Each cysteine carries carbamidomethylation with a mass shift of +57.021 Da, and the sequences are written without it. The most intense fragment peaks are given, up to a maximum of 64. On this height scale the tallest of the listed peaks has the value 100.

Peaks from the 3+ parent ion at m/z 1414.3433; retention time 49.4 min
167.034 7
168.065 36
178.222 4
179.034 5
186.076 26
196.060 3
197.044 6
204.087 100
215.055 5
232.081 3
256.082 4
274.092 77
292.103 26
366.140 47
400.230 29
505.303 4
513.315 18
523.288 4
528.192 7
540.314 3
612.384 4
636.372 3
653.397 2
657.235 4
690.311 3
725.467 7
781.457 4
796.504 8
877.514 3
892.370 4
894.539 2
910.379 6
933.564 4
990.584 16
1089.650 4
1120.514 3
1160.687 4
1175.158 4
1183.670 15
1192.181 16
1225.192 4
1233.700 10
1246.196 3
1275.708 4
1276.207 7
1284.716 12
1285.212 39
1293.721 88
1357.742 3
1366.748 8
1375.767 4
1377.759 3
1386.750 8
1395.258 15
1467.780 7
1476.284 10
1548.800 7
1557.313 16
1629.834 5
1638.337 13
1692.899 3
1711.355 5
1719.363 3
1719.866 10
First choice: QLINALQIN[Glycan:HexNAc3Hex5Fuc1NeuAc1]NTAVGHALVLPAGR via the M+1 peak (0.90)
Modifications: an N-glycan of composition HexNAc3Hex5Fuc1NeuAc1 on N9 | Backbone bonds with an ion: 13 of 22 | Protein: Collagen alpha-3(VI) chain (COL6A3, P12111) | Taxon: Homo sapiens
What each peak is: 168.065 oxonium HexNAc-2H2O, 186.076 oxonium HexNAc-H2O, 204.087 oxonium HexNAc, 274.092 oxonium NeuAc-H2O, 292.103 oxonium NeuAc, 366.140 oxonium HexHexNAc, 400.230 y4, 513.315 y5, 523.288 b5-NH3, 528.192 oxonium Hex2HexNAc, 540.314 b5, 612.384 y6, 636.372 b6-NH3, 653.397 b6, 657.235 oxonium HexHexNAcNeuAc, 725.467 y7, 781.457 b7, 796.504 y8, 877.514 b8-NH3, 894.539 b8, 933.564 y9, 990.584 y10, 1089.650 y11, 1160.687 y12, 1192.181 Y0²⁺, 1293.721 Y1²⁺, 1366.748 Y1+Fuc²⁺, 1395.258 Y2²⁺, 1476.284 Y3²⁺, 1557.313 Y4²⁺, 1638.337 Y5²⁺

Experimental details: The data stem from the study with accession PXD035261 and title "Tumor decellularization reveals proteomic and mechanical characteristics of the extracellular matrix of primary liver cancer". The sample was obtained from Homo sapiens. enzyme=trypsin. Fragmentation: HCD; instrument: Orbitrap Fusion Lumos.